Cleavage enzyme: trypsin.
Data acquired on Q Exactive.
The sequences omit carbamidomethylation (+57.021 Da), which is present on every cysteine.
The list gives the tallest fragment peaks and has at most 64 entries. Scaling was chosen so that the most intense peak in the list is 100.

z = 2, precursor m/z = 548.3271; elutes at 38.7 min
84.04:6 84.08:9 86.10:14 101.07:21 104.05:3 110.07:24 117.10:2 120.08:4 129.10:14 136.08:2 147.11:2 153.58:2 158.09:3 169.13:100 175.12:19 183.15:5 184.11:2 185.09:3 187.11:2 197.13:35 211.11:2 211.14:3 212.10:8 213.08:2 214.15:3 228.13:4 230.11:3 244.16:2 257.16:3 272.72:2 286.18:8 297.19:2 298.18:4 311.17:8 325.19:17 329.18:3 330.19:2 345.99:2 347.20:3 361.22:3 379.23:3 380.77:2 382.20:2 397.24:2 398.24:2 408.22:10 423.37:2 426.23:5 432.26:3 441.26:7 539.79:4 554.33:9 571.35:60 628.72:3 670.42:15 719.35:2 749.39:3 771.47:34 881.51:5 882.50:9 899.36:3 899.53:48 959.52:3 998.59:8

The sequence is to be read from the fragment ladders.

The uncharged mass of the precursor at m/z 548.3271 (2+) is 1094.640 Da.

y ladder as read from the C-terminus, with water plus a proton (19.018) as the base:
y1 175.12: +156.10 = R
y3 361.22: +186.10 = possibly S + V (order not shown)
y5 571.35: +210.13 = possibly L/I + P (order not shown)
y6 670.42: +99.07 = V
y7 771.47: +101.05 = T
y8 899.53: +128.06 = Q
y9 998.59: +99.06 = V
Delta (MH+ - last y): 97.06 = P

b ions, from the N-terminus, starting at a proton (1.007):
b2 197.13: +196.12 = possibly P + V (order not shown)
b3 325.19: +128.06 = Q
b4 426.23: +101.04 = T

These singly charged ions give only part of the sequence: PVQTV{210.13}{186.10}R.

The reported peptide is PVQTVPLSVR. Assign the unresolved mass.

PL weighs 210.137, for the gap of 210.13.
SV weighs 186.100, for the gap of 186.10.
Peptide mass: 1094.645 Da (calculated).

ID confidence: 99%
What each peak is: 175.12 is y1 | 361.22 is y3 | 571.35 is y5 | 286.18 is y5++ | 670.42 is y6 | 771.47 is y7 | 899.53 is y8 | 998.59 is y9 | 197.13 is b2 | 325.19 is b3 | 426.23 is b4 | 158.09 is y1-NH3 | 257.16 is y2-NH3 | 554.33 is y5-NH3 | 881.51 is y8-H2O | 882.50 is y8-NH3 | 441.26 is y8-H2O++ | 408.22 is b4-H2O | 169.13 is a2 | 297.19 is a3 | 398.24 is a4 | 183.15 is internal PL-CO | 187.11 is internal SV | 211.14 is internal PL | 212.10 is internal QT-H2O | 228.13 is internal VQ | 230.11 is internal QT | 298.18 is internal TVP | 311.17 is internal VQT-H2O | 329.18 is internal VQT | 397.24 is internal VPLS | 84.04 is immonium Q-NH3 | 86.10 is immonium L/I | 101.07 is immonium Q